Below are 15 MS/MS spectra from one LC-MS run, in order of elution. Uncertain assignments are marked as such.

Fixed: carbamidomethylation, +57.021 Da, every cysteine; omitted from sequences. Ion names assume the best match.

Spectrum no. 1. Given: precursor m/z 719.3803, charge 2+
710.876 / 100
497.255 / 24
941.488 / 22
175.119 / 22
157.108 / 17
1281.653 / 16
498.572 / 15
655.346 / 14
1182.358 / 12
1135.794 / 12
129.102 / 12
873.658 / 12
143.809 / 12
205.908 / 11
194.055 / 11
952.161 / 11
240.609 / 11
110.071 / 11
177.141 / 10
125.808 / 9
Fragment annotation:
  175.119 y1+
  497.255 y4+
  1281.653 y11+
  941.488 b8+
  157.108 y1-H2O+
  710.876 prec-NH3++
  110.071 imm(H)
Matches:
1) RIAQETLEGHQR	probable, 90%
Calculated monoisotopic mass: 1436.7484 Da
Source protein: Band 7 domain-containing protein (TRIADDRAFT_21614, B3RP39)
Position in protein: 100-111

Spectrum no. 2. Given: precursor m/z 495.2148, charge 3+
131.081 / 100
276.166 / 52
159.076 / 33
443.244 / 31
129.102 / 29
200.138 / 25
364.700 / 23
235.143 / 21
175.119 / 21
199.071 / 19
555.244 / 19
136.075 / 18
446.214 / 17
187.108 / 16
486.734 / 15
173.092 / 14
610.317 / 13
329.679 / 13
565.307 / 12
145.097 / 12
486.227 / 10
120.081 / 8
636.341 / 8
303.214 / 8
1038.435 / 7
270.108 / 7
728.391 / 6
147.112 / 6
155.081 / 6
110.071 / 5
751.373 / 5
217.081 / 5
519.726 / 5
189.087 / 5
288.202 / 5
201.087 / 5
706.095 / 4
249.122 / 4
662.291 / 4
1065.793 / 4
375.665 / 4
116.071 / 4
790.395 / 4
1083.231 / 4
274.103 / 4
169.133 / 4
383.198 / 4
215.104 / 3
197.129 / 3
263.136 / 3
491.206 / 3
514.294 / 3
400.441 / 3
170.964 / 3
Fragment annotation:
  147.112 y1+
  303.214 y2+
  565.307 y4+
  636.341 y5+
  751.373 y6+
  1038.435 y9+
  519.726 y9++
  555.244 y10++
  159.076 b2+
  274.103 b3+
  129.102 y1-H2O+
  131.081 a2+
  120.081 imm(F)
Matches:
1) SADTAGDDDAFDRK	confident, 99%
Calculated monoisotopic mass: 1482.6223 Da
Source protein: HP domain-containing protein (TRIADDRAFT_54421, B3RRZ6)
Position in protein: 254-267

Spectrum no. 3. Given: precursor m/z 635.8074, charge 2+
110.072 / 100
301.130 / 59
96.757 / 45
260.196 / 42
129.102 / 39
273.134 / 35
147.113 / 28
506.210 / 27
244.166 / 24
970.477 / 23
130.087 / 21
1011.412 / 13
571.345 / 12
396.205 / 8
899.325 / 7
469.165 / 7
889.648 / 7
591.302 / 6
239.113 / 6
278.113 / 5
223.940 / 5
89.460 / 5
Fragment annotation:
  147.113 y1+
  260.196 y2+
  591.302 y5+
  970.477 y8+
  301.130 b2+
  1011.412 b8+
  506.210 b8++
  129.102 y1-H2O+
  130.087 y1-NH3+
  396.205 b3-H2O+
  273.134 a2+
  239.113 internal HT
  469.165 internal HTDD
  110.072 imm(H)
Matches:
1) HYLEHTDDIK	probable, 90%
Calculated monoisotopic mass: 1269.5990 Da
Source protein: Uncharacterized protein (TRIADDRAFT_63428, B3SAR2)
Position in protein: 173-182

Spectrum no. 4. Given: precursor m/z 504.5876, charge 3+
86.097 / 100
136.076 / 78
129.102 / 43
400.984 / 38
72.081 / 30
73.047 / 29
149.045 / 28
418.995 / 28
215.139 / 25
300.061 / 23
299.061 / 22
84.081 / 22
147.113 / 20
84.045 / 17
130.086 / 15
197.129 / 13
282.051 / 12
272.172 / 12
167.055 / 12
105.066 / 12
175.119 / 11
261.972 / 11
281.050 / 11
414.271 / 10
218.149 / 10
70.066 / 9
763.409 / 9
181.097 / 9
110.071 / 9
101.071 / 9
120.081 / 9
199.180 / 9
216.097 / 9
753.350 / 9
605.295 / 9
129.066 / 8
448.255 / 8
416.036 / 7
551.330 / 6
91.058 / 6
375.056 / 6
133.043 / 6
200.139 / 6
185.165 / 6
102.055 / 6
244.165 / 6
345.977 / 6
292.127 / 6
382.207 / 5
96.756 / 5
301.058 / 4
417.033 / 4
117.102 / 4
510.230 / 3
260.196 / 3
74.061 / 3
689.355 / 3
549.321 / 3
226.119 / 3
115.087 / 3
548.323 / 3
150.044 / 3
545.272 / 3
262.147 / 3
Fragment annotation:
  147.113 y1+
  74.061 y1++
  218.149 y2+
  414.271 y4+
  551.330 y5+
  763.409 y7+
  382.207 y7++
  129.102 y1-H2O+
  130.086 y1-NH3+
  200.139 y2-H2O+
  545.272 y10-NH3++
  102.055 a1+
  215.139 a2+
  70.066 imm(P)
  72.081 imm(V)
  84.045 imm(E-H2O)
  84.081 imm(K-NH3)
  86.097 imm(L/I)
  101.071 imm(Q)
  110.071 imm(H)
  136.076 imm(Y)
Matches:
1) EIYQSQPDHPVAK	probable, 90%
Calculated monoisotopic mass: 1510.7416 Da
Source protein: Multifunctional fusion protein (TRIADDRAFT_26837, B3S075)
Position in protein: 149-161

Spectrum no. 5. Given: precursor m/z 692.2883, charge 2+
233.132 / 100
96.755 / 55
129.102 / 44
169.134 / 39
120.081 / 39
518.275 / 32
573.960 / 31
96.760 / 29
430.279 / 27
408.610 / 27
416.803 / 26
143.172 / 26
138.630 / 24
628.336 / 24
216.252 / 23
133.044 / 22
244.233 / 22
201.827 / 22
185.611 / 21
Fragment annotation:
  518.275 y4+
  233.132 a2+
  133.044 imm(C(cam))
Matches:
1) M(ox)LCNDDTPM(ox)VR	possible, 60%

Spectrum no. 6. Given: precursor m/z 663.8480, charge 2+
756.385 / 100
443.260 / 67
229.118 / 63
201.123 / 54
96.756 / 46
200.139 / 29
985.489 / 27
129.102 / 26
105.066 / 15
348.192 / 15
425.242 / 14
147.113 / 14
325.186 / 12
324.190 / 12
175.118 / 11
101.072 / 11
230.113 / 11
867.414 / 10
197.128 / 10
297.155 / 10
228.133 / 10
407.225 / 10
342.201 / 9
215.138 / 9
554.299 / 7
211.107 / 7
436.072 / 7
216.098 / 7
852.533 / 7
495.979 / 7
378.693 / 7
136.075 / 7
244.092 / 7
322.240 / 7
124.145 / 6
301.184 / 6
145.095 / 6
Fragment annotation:
  147.113 y1+
  443.260 y4+
  756.385 y7+
  378.693 y7++
  985.489 y9+
  229.118 b2+
  342.201 b3+
  129.102 y1-H2O+
  211.107 b2-H2O+
  324.190 b3-H2O+
  425.242 b4-H2O+
  867.414 b8-NH3+
  201.123 a2+
  197.128 internal LT-H2O
  215.138 internal LT
  230.113 internal TQ
  297.155 internal PAQ
  101.072 imm(Q)
Matches:
1) EVLTQPSEPAQK	probable, 90%
Calculated monoisotopic mass: 1325.6827 Da
Source protein: RRM domain-containing protein (TRIADDRAFT_61208, B3SAC0)
Position in protein: 84-95

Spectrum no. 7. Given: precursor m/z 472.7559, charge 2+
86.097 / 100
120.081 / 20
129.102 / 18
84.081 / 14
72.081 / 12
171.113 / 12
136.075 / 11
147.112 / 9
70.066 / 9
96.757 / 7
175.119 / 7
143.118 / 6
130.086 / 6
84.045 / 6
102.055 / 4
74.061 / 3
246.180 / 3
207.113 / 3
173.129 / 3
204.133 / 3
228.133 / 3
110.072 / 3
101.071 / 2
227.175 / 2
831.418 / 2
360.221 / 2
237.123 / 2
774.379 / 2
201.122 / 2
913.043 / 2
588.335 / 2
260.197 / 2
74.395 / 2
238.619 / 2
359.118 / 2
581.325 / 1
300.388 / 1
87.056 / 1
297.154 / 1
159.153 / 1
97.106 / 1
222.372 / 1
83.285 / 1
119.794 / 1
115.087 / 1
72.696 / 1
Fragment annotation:
  147.112 y1+
  246.180 y2+
  360.221 y3+
  588.335 y5+
  831.418 y8+
  171.113 b2+
  228.133 b3+
  129.102 y1-H2O+
  130.086 y1-NH3+
  143.118 a2+
  359.118 internal GGED
  72.081 imm(V)
  84.045 imm(E-H2O)
  84.081 imm(K-NH3)
  86.097 imm(L/I)
  87.056 imm(N)
  102.055 imm(E)
Matches:
1) LGGEDINVK	confident, 99%
Calculated monoisotopic mass: 943.4975 Da
Source protein: U1 small nuclear ribonucleoprotein 70 kDa (TRIADDRAFT_51837, B3RL10)
Position in protein: 199-207

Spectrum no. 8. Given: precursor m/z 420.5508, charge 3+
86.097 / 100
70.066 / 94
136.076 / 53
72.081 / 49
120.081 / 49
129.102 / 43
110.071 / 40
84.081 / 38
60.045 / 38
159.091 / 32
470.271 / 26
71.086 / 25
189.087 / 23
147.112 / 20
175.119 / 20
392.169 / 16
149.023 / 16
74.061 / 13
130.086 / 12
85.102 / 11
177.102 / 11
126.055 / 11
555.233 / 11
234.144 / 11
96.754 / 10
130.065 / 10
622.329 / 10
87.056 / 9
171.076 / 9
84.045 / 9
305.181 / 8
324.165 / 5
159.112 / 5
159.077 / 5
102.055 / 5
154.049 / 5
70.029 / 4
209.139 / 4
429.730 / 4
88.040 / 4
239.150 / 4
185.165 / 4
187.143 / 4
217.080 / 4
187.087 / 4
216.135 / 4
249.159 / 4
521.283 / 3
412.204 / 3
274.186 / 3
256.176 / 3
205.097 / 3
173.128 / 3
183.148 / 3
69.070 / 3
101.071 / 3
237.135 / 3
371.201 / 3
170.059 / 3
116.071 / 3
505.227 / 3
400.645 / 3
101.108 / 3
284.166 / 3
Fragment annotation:
  147.112 y1+
  74.061 y1++
  234.144 y2+
  305.181 y3+
  256.176 b2+
  470.271 b4+
  284.166 b5++
  129.102 y1-H2O+
  130.086 y1-NH3+
  216.135 y2-H2O+
  239.150 b2-NH3+
  120.081 b2-NH3++
  412.204 b7-NH3++
  371.201 internal RVD
  60.045 imm(S)
  70.066 imm(P)
  72.081 imm(V)
  84.081 imm(K-NH3)
  88.040 imm(D)
  101.108 imm(K)
  159.091 imm(W)
Matches:
1) VRVDPSWDASK	confident, 98%
Calculated monoisotopic mass: 1258.6306 Da
Source protein: Calponin-homology (CH) domain-containing protein (TRIADDRAFT_62084, B3SCS9)

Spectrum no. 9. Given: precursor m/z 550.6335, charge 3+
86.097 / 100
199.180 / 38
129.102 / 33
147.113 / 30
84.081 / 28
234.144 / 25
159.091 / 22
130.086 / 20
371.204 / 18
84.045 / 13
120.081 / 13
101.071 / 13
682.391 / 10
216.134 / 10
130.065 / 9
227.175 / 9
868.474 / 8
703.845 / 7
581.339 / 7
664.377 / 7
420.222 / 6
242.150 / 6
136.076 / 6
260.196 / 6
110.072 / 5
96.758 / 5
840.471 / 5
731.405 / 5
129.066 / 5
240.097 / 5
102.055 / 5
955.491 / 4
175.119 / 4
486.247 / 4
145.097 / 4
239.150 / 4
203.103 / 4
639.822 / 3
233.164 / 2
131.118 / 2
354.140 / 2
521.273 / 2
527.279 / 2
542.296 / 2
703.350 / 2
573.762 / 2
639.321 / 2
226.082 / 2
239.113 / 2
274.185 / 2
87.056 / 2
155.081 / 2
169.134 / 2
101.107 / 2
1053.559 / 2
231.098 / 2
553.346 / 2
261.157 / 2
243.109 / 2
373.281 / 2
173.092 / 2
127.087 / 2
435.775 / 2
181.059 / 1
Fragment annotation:
  147.113 y1+
  260.196 y2+
  373.281 y3+
  1053.559 y9+
  527.279 y9++
  227.175 b2+
  129.102 y1-H2O+
  130.086 y1-NH3+
  639.822 y11-NH3++
  703.350 y12-H2O++
  703.845 y12-NH3++
  199.180 a2+
  203.103 internal TE-CO
  231.098 internal TE
  239.113 internal HT
  242.150 internal LQ
  243.109 internal QN
  354.140 internal SEH
  84.045 imm(E-H2O)
  84.081 imm(K-NH3)
  86.097 imm(L/I)
  87.056 imm(N)
  101.071 imm(Q)
  101.107 imm(K)
  102.055 imm(E)
  110.072 imm(H)
Matches:
1) LLQQNPSEHTEIIK	probable, 90%
Calculated monoisotopic mass: 1648.8784 Da
Source protein: AP-3 complex subunit beta (TRIADDRAFT_30877, B3S805)
Position in protein: 447-460
Probable second peptide in the scan: VRDPLTWSK [z=2] - y2+ 234.144, b3+ 371.204, y3+ 420.222, y4+ 521.273, b5+ 581.339, b6+ 682.391, y6+ 731.405, b8+ 955.491

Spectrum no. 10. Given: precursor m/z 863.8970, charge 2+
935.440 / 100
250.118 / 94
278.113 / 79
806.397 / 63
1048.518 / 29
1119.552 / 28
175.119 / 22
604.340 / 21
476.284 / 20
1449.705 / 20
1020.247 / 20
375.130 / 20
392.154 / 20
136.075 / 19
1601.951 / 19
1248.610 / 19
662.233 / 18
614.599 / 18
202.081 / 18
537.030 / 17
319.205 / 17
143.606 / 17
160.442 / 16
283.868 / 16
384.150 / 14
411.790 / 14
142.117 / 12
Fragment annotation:
  175.119 y1+
  476.284 y4+
  604.340 y5+
  806.397 y7+
  935.440 y8+
  1048.518 y9+
  1119.552 y10+
  1248.610 y11+
  1449.705 y13+
  278.113 b2+
  392.154 b3+
  375.130 b3-NH3+
  662.233 b6-NH3+
  250.118 a2+
  202.081 internal NS
  136.075 imm(Y)
Matches:
1) NYNSEAIESDQSTIR	confident, 99%
Calculated monoisotopic mass: 1725.7806 Da
Source protein: Proteasome subunit alpha type (TRIADDRAFT_38177, B3S6N2)
Position in protein: 178-192

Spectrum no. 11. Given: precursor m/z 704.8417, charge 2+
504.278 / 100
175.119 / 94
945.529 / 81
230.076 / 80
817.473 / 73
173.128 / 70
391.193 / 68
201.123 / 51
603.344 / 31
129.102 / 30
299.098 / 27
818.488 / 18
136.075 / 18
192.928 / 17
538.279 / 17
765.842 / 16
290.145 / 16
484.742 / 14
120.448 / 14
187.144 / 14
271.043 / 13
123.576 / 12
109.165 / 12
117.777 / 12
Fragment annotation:
  175.119 y1+
  290.145 y2+
  391.193 y3+
  504.278 y4+
  603.344 y5+
  817.473 y7+
  945.529 y8+
  230.076 b2+
  538.279 y9-NH3++
  299.098 b3-H2O+
  173.128 internal TV-CO
  201.123 internal TV
Matches:
1) DNSM(ox)QLTVLTDR	confident, 99%
Calculated monoisotopic mass: 1407.6664 Da
Source protein: Alpha-mannosidase (TRIADDRAFT_63890, B3RW05)
Position in protein: 770-781

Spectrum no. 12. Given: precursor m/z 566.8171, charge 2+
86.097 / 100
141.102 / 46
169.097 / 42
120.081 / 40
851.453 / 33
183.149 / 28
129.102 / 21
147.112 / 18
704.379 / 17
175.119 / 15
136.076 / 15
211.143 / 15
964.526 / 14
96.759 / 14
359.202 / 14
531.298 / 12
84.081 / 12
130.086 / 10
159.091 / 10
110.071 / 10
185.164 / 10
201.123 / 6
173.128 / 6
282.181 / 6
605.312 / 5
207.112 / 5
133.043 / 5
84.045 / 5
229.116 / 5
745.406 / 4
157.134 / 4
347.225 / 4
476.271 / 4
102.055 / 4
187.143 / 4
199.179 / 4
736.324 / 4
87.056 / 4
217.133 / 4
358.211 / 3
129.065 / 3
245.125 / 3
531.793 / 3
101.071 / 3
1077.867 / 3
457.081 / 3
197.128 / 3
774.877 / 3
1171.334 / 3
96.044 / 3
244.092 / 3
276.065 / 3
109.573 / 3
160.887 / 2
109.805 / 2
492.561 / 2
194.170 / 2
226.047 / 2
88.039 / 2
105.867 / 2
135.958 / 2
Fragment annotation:
  147.112 y1+
  347.225 y3+
  476.271 y4+
  605.312 y5+
  704.379 y6+
  851.453 y7+
  964.526 y8+
  531.298 y9++
  169.097 b2+
  282.181 b3+
  129.102 y1-H2O+
  130.086 y1-NH3+
  141.102 a2+
  173.128 internal SI-CO
  183.149 internal PL-CO
  201.123 internal SI
  211.143 internal PL
  229.116 internal VE
  358.211 internal PLF
  84.045 imm(E-H2O)
  84.081 imm(K-NH3)
  86.097 imm(L/I)
  102.055 imm(E)
  120.081 imm(F)
Matches:
1) APLFVEESIK	confident, 99%
Calculated monoisotopic mass: 1131.6176 Da
Source protein: Uncharacterized protein (TRIADDRAFT_61317, B3SAN0)
Position in protein: 214-223

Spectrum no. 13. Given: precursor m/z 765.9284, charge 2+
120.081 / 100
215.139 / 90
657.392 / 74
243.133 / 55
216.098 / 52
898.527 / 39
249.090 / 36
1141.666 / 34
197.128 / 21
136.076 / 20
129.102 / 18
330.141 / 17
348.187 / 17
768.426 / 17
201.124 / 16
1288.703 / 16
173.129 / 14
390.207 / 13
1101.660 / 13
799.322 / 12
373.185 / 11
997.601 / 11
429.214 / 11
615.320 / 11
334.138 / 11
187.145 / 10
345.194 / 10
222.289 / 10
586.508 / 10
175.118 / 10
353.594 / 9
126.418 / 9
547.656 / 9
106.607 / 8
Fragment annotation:
  348.187 y3+
  657.392 y6+
  898.527 y8+
  997.601 y9+
  1141.666 y11+
  1288.703 y12+
  243.133 b2+
  390.207 b3+
  129.102 y1-H2O+
  768.426 y7-NH3+
  429.214 b4-H2O+
  615.320 b6-H2O+
  215.139 a2+
  197.128 internal PV
  120.081 imm(F)
Matches:
1) EIFGSVIQPVINSK	probable, 90%
Calculated monoisotopic mass: 1529.8453 Da
Source protein: Ras-GAP domain-containing protein (TRIADDRAFT_37304, B3RR54)
Position in protein: 1020-1033

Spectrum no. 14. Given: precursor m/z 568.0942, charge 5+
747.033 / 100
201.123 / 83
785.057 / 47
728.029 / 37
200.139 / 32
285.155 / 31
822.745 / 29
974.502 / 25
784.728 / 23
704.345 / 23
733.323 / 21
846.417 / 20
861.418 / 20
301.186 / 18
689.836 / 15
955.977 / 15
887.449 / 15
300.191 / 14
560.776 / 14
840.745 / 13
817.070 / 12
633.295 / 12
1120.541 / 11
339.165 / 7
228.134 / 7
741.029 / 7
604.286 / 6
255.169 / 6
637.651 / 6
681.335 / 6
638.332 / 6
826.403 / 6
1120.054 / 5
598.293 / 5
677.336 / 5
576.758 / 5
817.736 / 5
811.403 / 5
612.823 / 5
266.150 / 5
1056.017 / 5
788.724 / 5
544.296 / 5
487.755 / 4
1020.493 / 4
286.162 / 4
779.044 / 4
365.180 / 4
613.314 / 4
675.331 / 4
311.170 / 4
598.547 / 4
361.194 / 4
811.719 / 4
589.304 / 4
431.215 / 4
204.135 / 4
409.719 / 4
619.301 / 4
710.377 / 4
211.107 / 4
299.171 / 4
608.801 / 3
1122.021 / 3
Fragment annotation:
  361.194 y2+
  604.286 y4+
  733.323 y5+
  861.418 y6+
  431.215 y6++
  974.502 y7+
  487.755 y7++
  544.296 y8++
  612.823 y9++
  887.449 y13++
  955.977 y14++
  637.651 y14+++
  1020.493 y15++
  1056.017 y16++
  704.345 y16+++
  728.029 y17+++
  1120.054 y18++
  747.033 y18+++
  784.728 y19+++
  822.745 y20+++
  846.417 y21+++
  201.123 b2+
  300.191 b3+
  200.139 internal NL-CO
  228.134 internal NL
  285.155 internal VAN
  299.171 internal ANL
  785.057 y19+++ isotope
Matches:
1) SLVANLGAAEHYKEEHLLKEENWR	confident, 99%
Calculated monoisotopic mass: 2835.4304 Da
Source protein: Adenosine kinase (TRIADDRAFT_50549, B3S1W1)
Position in protein: 134-157

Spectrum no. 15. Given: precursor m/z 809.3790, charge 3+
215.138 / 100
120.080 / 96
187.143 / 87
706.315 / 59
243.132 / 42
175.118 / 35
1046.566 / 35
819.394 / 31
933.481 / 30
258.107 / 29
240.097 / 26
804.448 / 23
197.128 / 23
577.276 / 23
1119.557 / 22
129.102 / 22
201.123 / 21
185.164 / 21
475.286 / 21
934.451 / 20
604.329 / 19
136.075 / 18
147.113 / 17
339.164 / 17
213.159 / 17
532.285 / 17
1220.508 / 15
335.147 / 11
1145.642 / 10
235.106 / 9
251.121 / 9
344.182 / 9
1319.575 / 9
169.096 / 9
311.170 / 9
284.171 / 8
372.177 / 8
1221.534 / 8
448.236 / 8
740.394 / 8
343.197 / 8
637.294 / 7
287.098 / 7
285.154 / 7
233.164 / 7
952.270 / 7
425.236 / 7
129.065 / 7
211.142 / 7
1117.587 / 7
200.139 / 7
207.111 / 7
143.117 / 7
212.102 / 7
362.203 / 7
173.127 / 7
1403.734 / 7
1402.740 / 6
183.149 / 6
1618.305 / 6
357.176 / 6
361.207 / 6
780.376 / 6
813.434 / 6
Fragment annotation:
  175.118 y1+
  335.147 y2+
  448.236 y3+
  577.276 y4+
  706.315 y5+
  819.394 y6+
  1220.508 y10+
  1319.575 y11+
  235.106 a2+
  285.154 internal NAV
  287.098 internal DGN
  372.177 internal IEE
  120.080 imm(F)
Matches:
1) FDGFGWNAVIVDGNDIEELCR	probable, 90%
Calculated monoisotopic mass: 2425.1009 Da
Source protein: Transketolase (TRIADDRAFT_37809, B3S0U4)
Position in protein: 207-227
Probable second peptide in the scan: TIEQVIESIELNTK [z=2] - y1+ 147.113, b2+ 215.138, b3+ 344.182, y3+ 362.203, y4+ 475.286, y5+ 604.329, b7+ 813.434, y8+ 933.481, y9+ 1046.566, y12+ 1402.740

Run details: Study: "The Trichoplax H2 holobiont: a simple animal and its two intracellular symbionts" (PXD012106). Material from Trichoplax sp. H2 was analysed. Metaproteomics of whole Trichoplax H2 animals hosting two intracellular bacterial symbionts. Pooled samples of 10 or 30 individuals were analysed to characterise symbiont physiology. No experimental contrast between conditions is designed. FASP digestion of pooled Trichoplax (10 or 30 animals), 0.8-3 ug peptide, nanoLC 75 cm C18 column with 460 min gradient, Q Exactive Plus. Digestion: trypsin. Fragmentation was done with HCD.